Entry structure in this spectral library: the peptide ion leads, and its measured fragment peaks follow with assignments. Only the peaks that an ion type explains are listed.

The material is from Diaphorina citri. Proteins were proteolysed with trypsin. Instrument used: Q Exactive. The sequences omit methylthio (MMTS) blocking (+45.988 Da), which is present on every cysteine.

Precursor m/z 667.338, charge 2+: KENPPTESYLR
101.107 : 1766 = a1
102.055 : 1172 = E immonium
136.075 : 950 = Y immonium
158.092 : 1286 = y1-17
175.119 : 2942 = y1
240.133 : 4553 = b2-18
258.145 : 950 = b2
271.173 : 835 = y2-17
354.176 : 1239 = b3-18
355.161 : 1348 = b3-17
372.187 : 2831 = b3
481.752 : 5333 = y8(2+)
538.296 : 2048 = y4
658.335 : 1111 = p-18(2+)
658.834 : 1213 = p-17(2+)
768.379 : 1428 = y6
865.442 : 5235 = y7
962.487 : 10000 = y8
1076.535 : 4683 = y9
1205.569 : 3285 = y10
Certainty: fairly confident, 90%

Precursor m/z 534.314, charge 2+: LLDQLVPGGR
84.044 : 671 = Q-17 immonium
86.097 : 10000 = L/I immonium
101.072 : 504 = Q immonium
199.180 : 6284 = a2
227.175 : 3235 = b2
244.092 : 938 = internal-DQ
357.176 : 875 = internal-LDQ
369.190 : 706 = y4-17
386.212 : 3135 = y4
485.284 : 1276 = y5
598.369 : 1071 = y6
726.428 : 588 = y7
Certainty: confident, 99%

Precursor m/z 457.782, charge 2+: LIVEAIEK
72.081 : 554 = V immonium
84.045 : 371 = E-18 immonium
86.097 : 10000 = L/I immonium
129.102 : 576 = y1-18
199.180 : 5098 = a2
227.175 : 1442 = b2
229.118 : 701 = internal-VE
258.143 : 560 = y2-18
276.156 : 924 = y2
300.156 : 985 = internal-VEA
460.278 : 539 = y4
589.318 : 780 = y5
688.389 : 1674 = y6
Certainty: confident, 99%